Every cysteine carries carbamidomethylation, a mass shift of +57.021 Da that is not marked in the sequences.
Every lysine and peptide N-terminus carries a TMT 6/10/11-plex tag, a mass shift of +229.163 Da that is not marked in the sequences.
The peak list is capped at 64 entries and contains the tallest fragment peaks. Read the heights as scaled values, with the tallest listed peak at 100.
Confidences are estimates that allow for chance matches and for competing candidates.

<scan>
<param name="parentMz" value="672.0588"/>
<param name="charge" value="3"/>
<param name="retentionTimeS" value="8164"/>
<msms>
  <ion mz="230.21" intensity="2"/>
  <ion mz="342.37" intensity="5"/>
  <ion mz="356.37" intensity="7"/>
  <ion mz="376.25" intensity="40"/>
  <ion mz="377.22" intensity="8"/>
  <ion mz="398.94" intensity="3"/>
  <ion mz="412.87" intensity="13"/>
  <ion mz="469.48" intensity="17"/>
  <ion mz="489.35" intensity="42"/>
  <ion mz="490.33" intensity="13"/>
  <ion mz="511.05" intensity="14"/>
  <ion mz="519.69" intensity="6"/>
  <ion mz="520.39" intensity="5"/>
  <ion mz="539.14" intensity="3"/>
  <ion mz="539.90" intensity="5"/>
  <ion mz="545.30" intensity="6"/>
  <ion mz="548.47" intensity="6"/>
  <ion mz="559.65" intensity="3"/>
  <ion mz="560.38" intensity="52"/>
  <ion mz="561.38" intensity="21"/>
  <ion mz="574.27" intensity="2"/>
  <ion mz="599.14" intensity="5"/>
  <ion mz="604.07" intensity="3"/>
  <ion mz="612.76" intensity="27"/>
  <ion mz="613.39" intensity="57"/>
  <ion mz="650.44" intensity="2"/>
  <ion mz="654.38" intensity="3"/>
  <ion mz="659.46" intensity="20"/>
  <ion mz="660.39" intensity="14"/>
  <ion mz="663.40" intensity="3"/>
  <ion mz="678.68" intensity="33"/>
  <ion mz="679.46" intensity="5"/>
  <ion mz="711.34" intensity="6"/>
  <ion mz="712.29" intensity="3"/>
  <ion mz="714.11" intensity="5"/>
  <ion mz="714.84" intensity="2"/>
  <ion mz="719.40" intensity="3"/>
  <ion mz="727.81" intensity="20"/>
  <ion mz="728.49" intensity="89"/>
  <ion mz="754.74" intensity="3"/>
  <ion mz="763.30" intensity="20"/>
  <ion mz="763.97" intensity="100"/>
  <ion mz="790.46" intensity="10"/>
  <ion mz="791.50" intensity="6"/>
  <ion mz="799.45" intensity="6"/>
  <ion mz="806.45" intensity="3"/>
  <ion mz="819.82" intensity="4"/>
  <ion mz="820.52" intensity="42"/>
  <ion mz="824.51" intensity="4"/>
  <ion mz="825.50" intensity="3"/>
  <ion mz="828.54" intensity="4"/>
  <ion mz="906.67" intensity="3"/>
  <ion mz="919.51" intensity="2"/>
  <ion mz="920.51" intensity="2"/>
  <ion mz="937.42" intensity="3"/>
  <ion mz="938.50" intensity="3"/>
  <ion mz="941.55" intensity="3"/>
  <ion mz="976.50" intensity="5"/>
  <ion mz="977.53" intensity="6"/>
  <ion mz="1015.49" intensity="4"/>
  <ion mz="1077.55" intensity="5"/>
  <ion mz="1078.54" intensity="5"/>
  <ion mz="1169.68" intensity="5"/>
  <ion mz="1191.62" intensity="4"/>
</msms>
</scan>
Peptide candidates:
  LACHILTGEMVAIK	firm, 99%
Modified residues: only the fixed ones | Formula: C84[13C]8H158N20[15N]2O23S2 | Calculated mass: 2013.1521 Da | Precursor error: +1.2 ppm | Share of listed intensity explained: 47% | Bond coverage: 11 of 13 | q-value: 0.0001 | From protein: Maternal embryonic leucine zipper kinase (MELK, Q14680) | Observed mass: 2013.155 Da | Order not shown by the fragments: L1-C3
What each peak is: [(376.25, "y1+"), (377.22, "y1+ M+1"), (412.87, "b5++"), (469.48, "b6++"), (489.35, "y2+"), (490.33, "y2+ M+1"), (511.05, "b7-H2O++"), (519.69, "b7++"), (548.47, "b8++"), (560.38, "y3+"), (561.38, "y3+ M+1"), (574.27, "b3+"), (612.76, "b9++"), (659.46, "y4+"), (678.68, "b10++"), (711.34, "b4+"), (712.29, "b4+ M+1"), (727.81, "b11++"), (763.30, "b12++"), (790.46, "y5+"), (791.50, "y5+ M+1"), (806.45, "b5-H2O+"), (824.51, "b5+"), (825.50, "b5+ M+1"), (976.50, "y7+")]

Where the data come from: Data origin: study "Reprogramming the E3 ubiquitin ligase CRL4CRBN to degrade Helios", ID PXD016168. organism=Homo sapiens. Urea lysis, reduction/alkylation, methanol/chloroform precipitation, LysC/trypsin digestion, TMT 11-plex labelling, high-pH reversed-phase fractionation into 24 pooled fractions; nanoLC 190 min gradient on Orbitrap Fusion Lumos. Sample conditions: run type: fraction series; strain: Jurkat; material: cells; health: T-cell acute lymphoblastic leukemia cell line; time: 4 hours; tmt channels: vehicle (DMSO) x3, ALV1 1 µM, ALV2 1 µM; fraction: 3. The proteins were cleaved with trypsin. Run on Orbitrap Fusion Lumos, fragmented with CID. Low-resolution MS/MS; allow 0.5 m/z on fragment masses.